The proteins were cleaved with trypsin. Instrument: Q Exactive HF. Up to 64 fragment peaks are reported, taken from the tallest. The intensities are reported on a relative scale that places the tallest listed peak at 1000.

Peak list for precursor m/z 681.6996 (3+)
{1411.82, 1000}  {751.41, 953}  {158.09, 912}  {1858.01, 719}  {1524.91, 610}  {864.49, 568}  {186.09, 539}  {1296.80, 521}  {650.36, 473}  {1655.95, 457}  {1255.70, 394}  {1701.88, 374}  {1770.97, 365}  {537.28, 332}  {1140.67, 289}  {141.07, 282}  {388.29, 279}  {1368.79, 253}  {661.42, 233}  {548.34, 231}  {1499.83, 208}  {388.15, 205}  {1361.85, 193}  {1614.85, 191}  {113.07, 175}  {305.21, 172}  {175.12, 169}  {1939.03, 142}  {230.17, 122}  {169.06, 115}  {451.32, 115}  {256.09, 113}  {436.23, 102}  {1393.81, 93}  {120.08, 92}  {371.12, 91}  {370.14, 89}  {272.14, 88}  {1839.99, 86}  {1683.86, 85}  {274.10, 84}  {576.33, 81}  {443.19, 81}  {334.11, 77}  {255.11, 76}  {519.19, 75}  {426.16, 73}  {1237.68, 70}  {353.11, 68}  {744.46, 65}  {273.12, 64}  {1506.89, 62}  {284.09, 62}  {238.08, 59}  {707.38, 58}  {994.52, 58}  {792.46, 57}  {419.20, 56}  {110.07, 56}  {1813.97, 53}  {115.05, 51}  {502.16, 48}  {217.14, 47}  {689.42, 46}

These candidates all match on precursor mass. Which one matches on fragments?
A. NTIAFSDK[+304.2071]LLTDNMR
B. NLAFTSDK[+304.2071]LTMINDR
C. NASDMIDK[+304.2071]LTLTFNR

NASDMIDK[+304.2071]LTLTFNR (C).

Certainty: secure, 99%
Annotation: [(120.08, "F immonium"), (158.09, "a2"), (169.06, "b2-NH3"), (175.12, "y1"), (186.09, "b2"), (255.11, "b3-H2O"), (256.09, "b3-NH3"), (272.14, "y2-NH3"), (273.12, "b3"), (274.10, "ASD internal"), (305.21, "intact tag"), (334.11, "SDM internal"), (370.14, "b4-H2O"), (371.12, "b4-NH3"), (388.15, "b4"), (419.20, "y3-NH3"), (436.23, "y3"), (502.16, "b5-NH3"), (519.19, "b5"), (537.28, "y4"), (548.34, "DK[+304.2071] internal"), (650.36, "y5"), (661.42, "IDK[+304.2071] internal"), (751.41, "y6"), (792.46, "MIDK[+304.2071] internal"), (864.49, "y7"), (1296.80, "y8"), (1393.81, "y9-H2O"), (1411.82, "y9"), (1506.89, "y10-H2O"), (1524.91, "y10"), (1655.95, "y11"), (1770.97, "y12"), (1839.99, "y13-H2O"), (1858.01, "y13")]